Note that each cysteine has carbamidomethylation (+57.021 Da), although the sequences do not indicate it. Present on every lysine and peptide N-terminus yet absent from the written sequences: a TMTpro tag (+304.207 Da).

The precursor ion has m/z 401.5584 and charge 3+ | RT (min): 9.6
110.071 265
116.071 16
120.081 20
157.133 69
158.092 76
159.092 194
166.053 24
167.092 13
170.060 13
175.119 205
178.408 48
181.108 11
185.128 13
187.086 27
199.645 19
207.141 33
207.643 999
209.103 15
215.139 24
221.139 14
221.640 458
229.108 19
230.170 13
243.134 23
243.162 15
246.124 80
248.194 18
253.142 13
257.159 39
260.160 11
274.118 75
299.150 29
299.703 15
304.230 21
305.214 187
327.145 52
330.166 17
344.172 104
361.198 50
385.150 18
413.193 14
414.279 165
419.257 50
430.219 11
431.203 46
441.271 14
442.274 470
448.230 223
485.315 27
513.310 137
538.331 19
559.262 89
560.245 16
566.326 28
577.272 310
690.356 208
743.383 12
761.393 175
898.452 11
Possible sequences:
#1 HALESWR | 0.99
Modifications: only the fixed ones
Chemical formula: C48[13C]7H84N14[15N]2O14
Explained intensity: 70%
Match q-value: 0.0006
Precursor neutral mass: 1201.653 Da
Residues whose order the peaks leave open: none
Assignments: 110.07 [Imm-H], 157.13 [internal AL-CO], 158.09 [y1-NH3], 159.09 [Imm-W], 175.12 [y1], 185.13 [internal AL], 215.14 [internal LE-CO], 221.64 [b1++], 243.13 [internal LE], 246.12 [internal SW-CO], 257.16 [b2++], 274.12 [internal SW], 305.21 [cleaved tag], 330.17 [internal LES], 344.17 [y2-NH3], 361.20 [y2], 414.28 [a1], 430.22 [y3-H2O], 431.20 [y3-NH3], 442.27 [b1], 448.23 [y3], 485.32 [a2], 513.31 [b2], 559.26 [y4-H2O], 560.25 [y4-NH3], 577.27 [y4], 690.36 [y5], 743.38 [y6-H2O], 761.39 [y6]

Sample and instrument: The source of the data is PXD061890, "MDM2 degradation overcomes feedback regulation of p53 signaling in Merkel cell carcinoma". Source organism: Homo sapiens. The proteins had been digested by trypsin. Mass spectrometer Orbitrap Fusion Lumos, fragmentation HCD.